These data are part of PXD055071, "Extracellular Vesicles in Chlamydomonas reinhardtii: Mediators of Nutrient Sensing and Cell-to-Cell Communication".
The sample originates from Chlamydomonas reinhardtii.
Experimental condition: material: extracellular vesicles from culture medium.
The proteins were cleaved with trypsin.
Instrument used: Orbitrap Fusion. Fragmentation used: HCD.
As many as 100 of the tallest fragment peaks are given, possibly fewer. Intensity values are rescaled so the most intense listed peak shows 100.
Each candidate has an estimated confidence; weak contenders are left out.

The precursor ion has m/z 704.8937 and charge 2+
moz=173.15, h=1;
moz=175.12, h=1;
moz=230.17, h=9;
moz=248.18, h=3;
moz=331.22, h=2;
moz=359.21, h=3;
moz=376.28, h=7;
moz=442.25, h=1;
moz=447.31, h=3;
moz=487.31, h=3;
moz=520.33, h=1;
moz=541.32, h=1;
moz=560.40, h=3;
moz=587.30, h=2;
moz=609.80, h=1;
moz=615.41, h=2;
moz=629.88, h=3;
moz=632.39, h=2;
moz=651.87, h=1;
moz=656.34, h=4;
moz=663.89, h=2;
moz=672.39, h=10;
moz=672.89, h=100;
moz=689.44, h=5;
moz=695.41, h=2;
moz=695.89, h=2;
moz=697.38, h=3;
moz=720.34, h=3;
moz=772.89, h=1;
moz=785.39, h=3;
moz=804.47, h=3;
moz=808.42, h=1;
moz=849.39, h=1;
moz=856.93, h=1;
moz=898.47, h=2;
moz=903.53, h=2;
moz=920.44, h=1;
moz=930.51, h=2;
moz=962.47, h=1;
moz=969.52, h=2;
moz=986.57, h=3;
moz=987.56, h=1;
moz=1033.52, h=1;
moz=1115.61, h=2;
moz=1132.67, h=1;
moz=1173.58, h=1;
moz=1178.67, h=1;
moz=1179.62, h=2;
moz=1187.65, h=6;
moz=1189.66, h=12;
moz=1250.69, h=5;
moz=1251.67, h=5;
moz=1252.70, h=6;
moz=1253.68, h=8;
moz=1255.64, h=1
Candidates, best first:
#1 (tmt)-EM(ox)VDELAK(tmt), high
Elemental formula: C55[13C]8H107N11[15N]2O20S
Share of listed intensity explained: 63%
Backbone bonds with an ion: 7 of 7
Neutral mass: 1407.773 Da
Stretches of unproven order: none
Matched peaks:
tag ion	230.17
a1	331.22
b1	359.21
y1	376.28
b2-CH4SO	442.25
y2	447.31
b3-CH4SO	541.32
y3	560.40
b3-H2O	587.30
b4-CH4SO	656.34
precursor-CH4SO 2+	672.89
y4	689.44
precursor-H2O 2+	695.89
b4	720.34
b5-CH4SO	785.39
y5	804.47
b5	849.39
b6-CH4SO	898.47
y6	903.53
b6	962.47
b7-CH4SO	969.52
y7-CH4SO	986.57
b7	1033.52